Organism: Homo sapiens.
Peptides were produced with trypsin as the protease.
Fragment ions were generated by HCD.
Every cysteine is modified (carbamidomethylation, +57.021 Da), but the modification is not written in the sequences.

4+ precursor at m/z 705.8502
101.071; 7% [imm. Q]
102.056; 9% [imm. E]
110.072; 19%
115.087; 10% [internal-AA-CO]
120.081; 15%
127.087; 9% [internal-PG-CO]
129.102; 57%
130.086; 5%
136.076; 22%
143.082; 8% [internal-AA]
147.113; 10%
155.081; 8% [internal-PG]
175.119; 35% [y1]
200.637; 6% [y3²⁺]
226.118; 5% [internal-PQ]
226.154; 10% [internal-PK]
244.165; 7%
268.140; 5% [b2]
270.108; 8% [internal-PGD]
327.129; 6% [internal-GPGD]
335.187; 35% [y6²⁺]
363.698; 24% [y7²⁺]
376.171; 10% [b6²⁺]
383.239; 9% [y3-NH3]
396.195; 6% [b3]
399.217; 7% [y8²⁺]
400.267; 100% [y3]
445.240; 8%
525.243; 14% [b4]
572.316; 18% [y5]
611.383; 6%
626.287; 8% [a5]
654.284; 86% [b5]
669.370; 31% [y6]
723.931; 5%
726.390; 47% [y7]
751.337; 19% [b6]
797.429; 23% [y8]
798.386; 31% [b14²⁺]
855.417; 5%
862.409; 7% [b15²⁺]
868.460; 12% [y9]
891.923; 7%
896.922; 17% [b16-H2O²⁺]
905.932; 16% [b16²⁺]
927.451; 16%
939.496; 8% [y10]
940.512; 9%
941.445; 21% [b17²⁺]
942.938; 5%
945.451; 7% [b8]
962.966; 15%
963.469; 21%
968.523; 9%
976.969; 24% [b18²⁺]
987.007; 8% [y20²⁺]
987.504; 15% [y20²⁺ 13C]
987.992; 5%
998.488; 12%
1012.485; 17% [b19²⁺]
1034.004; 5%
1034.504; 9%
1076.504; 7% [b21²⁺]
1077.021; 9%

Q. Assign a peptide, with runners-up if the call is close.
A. (pyro)-QRQEEPPPGPQRPDQSAAAAGPGDPKR, probability 99%

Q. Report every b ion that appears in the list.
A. b2, b3, b4, b5, b6, b8, b14, b15, b16, b17, b18, b19 and b21.

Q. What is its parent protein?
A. Telomerase RNA component interacting RNase (TRIR, Q9BQ61), residues 79 to 105.

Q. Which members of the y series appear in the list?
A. y1, y3, y5, y6, y7, y8, y9, y10 and y20.

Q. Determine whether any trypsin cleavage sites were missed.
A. n = 2; after R2 and K26.